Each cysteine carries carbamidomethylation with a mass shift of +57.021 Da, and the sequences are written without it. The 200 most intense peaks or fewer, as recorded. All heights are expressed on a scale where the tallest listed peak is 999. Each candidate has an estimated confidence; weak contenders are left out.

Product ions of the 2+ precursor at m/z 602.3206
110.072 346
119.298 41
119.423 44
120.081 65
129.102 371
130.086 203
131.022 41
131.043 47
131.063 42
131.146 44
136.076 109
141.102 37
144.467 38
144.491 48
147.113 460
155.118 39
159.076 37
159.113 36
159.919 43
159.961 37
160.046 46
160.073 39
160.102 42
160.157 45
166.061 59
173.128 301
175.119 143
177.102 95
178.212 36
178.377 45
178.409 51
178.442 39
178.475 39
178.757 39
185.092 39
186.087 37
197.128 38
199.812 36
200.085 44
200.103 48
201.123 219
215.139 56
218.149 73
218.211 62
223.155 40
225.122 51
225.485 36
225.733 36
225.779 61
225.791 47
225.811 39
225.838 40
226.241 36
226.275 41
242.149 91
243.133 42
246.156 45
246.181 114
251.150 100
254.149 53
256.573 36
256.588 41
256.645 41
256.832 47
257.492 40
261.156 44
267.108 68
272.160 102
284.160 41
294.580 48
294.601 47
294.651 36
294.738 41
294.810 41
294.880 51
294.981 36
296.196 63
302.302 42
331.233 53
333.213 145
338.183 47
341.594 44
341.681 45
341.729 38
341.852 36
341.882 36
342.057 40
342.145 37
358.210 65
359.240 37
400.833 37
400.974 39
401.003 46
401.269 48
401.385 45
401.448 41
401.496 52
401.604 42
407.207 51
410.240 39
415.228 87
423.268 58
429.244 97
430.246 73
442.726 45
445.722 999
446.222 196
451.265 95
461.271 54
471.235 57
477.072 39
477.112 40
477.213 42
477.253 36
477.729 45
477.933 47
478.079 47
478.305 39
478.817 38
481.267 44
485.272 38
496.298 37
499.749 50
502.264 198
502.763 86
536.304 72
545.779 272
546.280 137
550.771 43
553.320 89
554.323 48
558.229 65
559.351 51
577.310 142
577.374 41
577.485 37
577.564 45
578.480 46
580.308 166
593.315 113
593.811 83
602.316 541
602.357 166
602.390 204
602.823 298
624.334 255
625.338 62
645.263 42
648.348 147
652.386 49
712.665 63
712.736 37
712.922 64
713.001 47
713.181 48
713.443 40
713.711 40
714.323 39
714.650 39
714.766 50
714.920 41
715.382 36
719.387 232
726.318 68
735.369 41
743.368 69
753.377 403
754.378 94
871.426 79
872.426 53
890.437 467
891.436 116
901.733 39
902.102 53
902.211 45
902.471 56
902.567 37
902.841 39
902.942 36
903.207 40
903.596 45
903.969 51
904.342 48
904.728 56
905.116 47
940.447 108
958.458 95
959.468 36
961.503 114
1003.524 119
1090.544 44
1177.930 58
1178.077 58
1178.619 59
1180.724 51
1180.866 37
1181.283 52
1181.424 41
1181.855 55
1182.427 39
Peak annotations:
y1: 147.113
y2: 246.181
y3: 333.213
y4: 461.271
y5: 624.334
y6: 753.377
y7: 890.437
y7^2: 445.722
y8: 1003.524
y8^2: 502.264
y9: 1090.544
y9^2: 545.779
b2: 201.123
b4: 451.265
b5: 580.308
b6: 743.368
b7: 871.426
b8: 958.458
y1-H2O: 129.102
y1-NH3: 130.086
y6-H2O: 735.369
b3-H2O: 296.196
b8-H2O: 940.447
a2: 173.128
a4: 423.268
precursor-H2O^2: 593.315
int(IH-CO): 223.155
int(IH): 251.150
int(HE): 267.108
int(SIH): 338.183
int(HEYQ): 558.229
immonium H: 110.072
immonium Y: 136.076
y7^2 isotope: 446.222
y8^2 isotope: 502.763
y9^2 isotope: 546.280
precursor-H2O^2 isotope: 593.811
y5 isotope: 625.338
y6 isotope: 754.378
b7 isotope: 872.426
y7 isotope: 891.436
b8 isotope: 959.468
Proposed sequence: LSIHEYQSVK
Confidence in the match: 99%
Alternatives: none close
Modifications: none
Molecular formula: C54H86N14O17
Monoisotopic mass: 1202.6295 Da
Bond coverage: 9 of 9
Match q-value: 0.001
Species: Phaffia rhodozyma
Neutral mass: 1202.627 Da
Peptide ends: one end was not made by the enzyme
Order taken from the database: none

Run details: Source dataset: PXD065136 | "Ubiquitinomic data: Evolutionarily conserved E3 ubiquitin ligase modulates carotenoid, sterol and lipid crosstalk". Sample origin: Phaffia rhodozyma. Recorded for this sample: strain: CBS 6938; material: cells; time: 12 h culture; extract: K-ε-GG ubiquitin remnant peptide enrichment. Digestion protease: trypsin. The peptide ions were fragmented by HCD; the mass spectrometer was Q Exactive HF-X.